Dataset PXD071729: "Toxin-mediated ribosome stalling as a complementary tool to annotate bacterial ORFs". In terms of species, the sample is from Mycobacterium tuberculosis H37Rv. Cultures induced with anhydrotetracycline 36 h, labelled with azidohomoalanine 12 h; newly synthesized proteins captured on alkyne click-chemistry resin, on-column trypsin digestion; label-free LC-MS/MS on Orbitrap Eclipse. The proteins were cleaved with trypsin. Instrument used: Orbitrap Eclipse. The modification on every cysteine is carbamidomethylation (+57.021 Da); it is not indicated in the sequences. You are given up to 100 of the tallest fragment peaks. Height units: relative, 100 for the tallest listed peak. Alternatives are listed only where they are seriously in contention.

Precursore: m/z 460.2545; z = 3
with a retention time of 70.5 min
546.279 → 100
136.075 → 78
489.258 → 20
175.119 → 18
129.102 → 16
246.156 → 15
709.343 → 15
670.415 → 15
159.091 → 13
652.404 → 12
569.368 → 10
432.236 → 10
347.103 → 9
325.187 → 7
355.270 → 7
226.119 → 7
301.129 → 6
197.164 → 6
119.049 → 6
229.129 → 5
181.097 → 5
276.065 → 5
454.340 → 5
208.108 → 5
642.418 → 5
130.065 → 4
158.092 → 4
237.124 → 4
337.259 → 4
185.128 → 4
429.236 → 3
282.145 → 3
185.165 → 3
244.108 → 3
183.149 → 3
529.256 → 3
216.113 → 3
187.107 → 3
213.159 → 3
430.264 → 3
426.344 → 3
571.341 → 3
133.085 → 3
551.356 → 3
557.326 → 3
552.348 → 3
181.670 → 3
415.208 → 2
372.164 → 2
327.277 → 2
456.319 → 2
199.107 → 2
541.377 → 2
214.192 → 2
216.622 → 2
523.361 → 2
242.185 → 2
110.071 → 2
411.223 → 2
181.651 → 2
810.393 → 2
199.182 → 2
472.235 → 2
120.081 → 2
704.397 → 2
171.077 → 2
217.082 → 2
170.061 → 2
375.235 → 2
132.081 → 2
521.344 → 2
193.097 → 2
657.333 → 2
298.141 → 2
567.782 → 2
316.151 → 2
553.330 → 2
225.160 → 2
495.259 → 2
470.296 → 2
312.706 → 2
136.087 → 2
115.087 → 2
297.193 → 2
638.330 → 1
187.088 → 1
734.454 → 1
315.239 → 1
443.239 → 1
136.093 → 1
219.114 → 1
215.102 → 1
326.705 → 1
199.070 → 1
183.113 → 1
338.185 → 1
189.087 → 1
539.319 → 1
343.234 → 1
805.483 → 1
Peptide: KIIVDTYGGWAR
Match probability: 0.99
Runners-up: none found
Modified residues: none
Elemental formula: C64H99N17O17
Precursor error: +0.9 ppm
Intensity explained: 72%
Bonds covered: 10 of 11
Protein match: S-adenosylmethionine synthase (metK, P9WGV1)
Protein positions: 266-277
Neutral mass: 1377.742 Da
Labelled peaks:
mz,ion
546.28,y5
136.08,immonium Y
489.26,y4
175.12,y1
246.16,y2
709.34,y6
670.42,b6
159.09,immonium W
652.40,b6-H2O
569.37,b5
432.24,y3
355.27,b3
301.13,internal GGW
229.13,y2-NH3
454.34,b4
208.11,y3-NH3 2+
642.42,a6
158.09,y1-NH3
337.26,b3-H2O
429.24,internal IVDT
185.17,internal IV-CO
244.11,internal GW
529.26,y5-NH3
216.11,internal GW-CO
187.11,internal VD-CO
213.16,internal IV
426.34,a4
551.36,b5-H2O
415.21,y3-NH3
372.16,internal GGWA
327.28,a3
214.19,a2
216.62,y3 2+
242.19,b2
810.39,y7
472.24,y4-NH3
217.08,internal DT
298.14,internal VDT-H2O
316.15,internal VDT
225.16,b2-NH3
215.10,internal VD
326.71,b6-H2O 2+
199.07,internal DT-H2O
189.09,internal DT-CO